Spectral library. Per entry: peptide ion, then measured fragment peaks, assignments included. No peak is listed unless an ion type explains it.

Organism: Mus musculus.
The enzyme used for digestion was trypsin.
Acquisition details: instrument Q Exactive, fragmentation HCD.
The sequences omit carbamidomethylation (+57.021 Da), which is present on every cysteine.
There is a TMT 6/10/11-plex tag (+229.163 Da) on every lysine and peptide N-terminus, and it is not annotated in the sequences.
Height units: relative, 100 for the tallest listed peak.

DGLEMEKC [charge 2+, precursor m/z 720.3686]
Ion at 1095.539, int. 17 "y7"
Ion at 1039.517, int. 2 "y6 isotope"
Ion at 1038.518, int. 2 "y6"
Ion at 925.434, int. 10 "y5"
Ion at 907.426, int. 4 "y5-H2O"
Ion at 904.429, int. 23 "b6"
Ion at 876.435, int. 9 "a6"
Ion at 796.391, int. 15 "y4"
Ion at 775.386, int. 15 "b5"
Ion at 747.391, int. 6 "a5"
Ion at 711.359, int. 4 "precursor-H2O++"
Ion at 665.349, int. 11 "y3"
Ion at 647.340, int. 2 "y3-H2O"
Ion at 644.346, int. 42 "b4"
Ion at 631.347, int. 13 "b7++"
Ion at 616.351, int. 11 "a4"
Ion at 536.307, int. 29 "y2"
Ion at 515.303, int. 25 "b3"
Ion at 487.308, int. 26 "a3"
Ion at 402.219, int. 26 "b2"
Ion at 374.224, int. 5 "a2"
Ion at 345.197, int. 49 "b1"
Ion at 230.170, int. 100 "cleaved tag"
Estimated probability: 99%

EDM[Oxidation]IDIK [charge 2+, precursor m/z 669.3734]
Ion at 915.539, int. 5 "y6-CH4SO"
Ion at 898.471, int. 6 "b6-CH4SO"
Ion at 849.389, int. 5 "b5"
Ion at 800.509, int. 15 "y5-CH4SO"
Ion at 785.388, int. 46 "b5-CH4SO"
Ion at 717.471, int. 5 "y4"
Ion at 637.375, int. 100 "precursor-CH4SO++"
Ion at 604.388, int. 11 "y3"
Ion at 557.278, int. 13 "b3-CH4SO"
Ion at 489.361, int. 72 "y2"
Ion at 474.240, int. 52 "b2"
Ion at 446.245, int. 8 "a2"
Ion at 376.276, int. 36 "y1"
Ion at 359.213, int. 19 "b1"
Ion at 331.218, int. 14 "a1"
Ion at 230.171, int. 62 "cleaved tag"
Ion at 102.056, int. 2 "immonium E"
Estimated probability: 99%

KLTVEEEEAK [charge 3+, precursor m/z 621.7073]
Ion at 705.400, int. 10 "y4"
Ion at 644.883, int. 12 "b7++ isotope"
Ion at 644.382, int. 11 "b7++"
Ion at 616.035, int. 6 "precursor-NH3+++"
Ion at 587.430, int. 5 "b1"
Ion at 579.862, int. 14 "b6++"
Ion at 576.357, int. 11 "y3"
Ion at 515.341, int. 17 "b5++"
Ion at 450.822, int. 10 "b4++"
Ion at 447.313, int. 24 "y2"
Ion at 401.284, int. 30 "b3++"
Ion at 376.276, int. 40 "y1"
Ion at 350.760, int. 12 "b2++"
Ion at 294.218, int. 11 "b1++"
Ion at 230.170, int. 100 "cleaved tag"
Ion at 102.056, int. 12 "immonium E"
Estimated probability: 99%

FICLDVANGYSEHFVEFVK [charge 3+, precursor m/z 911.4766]
Ion at 1382.688, int. 5 "b10"
Ion at 1219.635, int. 7 "b9"
Ion at 1162.609, int. 8 "b8"
Ion at 1135.647, int. 5 "y7 isotope"
Ion at 1134.646, int. 4 "y7"
Ion at 1048.574, int. 14 "b7"
Ion at 997.591, int. 31 "y6"
Ion at 977.535, int. 21 "b6"
Ion at 878.463, int. 70 "b5"
Ion at 868.418, int. 8 "b13++"
Ion at 859.907, int. 6 "b13-NH3++"
Ion at 850.524, int. 49 "y5"
Ion at 763.438, int. 10 "b4"
Ion at 751.454, int. 38 "y4"
Ion at 733.447, int. 9 "y4-H2O"
Ion at 650.352, int. 20 "b3"
Ion at 622.411, int. 46 "y3"
Ion at 622.361, int. 4 "a3"
Ion at 490.322, int. 24 "b2"
Ion at 475.344, int. 35 "y2"
Ion at 462.327, int. 5 "a2"
Ion at 414.177, int. 4 "internal EHF"
Ion at 389.148, int. 11 "internal CLD"
Ion at 377.238, int. 28 "b1"
Ion at 376.275, int. 100 "y1"
Ion at 376.188, int. 4 "internal FVE"
Ion at 354.140, int. 7 "internal SEH"
Ion at 349.243, int. 14 "a1"
Ion at 336.129, int. 4 "internal SEH-H2O"
Ion at 285.134, int. 13 "internal HF"
Ion at 267.109, int. 10 "internal EH"
Ion at 257.139, int. 13 "internal HF-CO"
Ion at 249.098, int. 8 "internal EH-H2O"
Ion at 247.144, int. 4 "internal FV"
Ion at 230.170, int. 83 "cleaved tag"
Ion at 229.118, int. 6 "internal LD"
Ion at 219.149, int. 6 "internal FV-CO"
Ion at 136.076, int. 22 "immonium Y"
Ion at 120.081, int. 19 "immonium F"
Ion at 110.072, int. 92 "immonium H"
Ion at 102.055, int. 4 "immonium E"
Estimated probability: 99%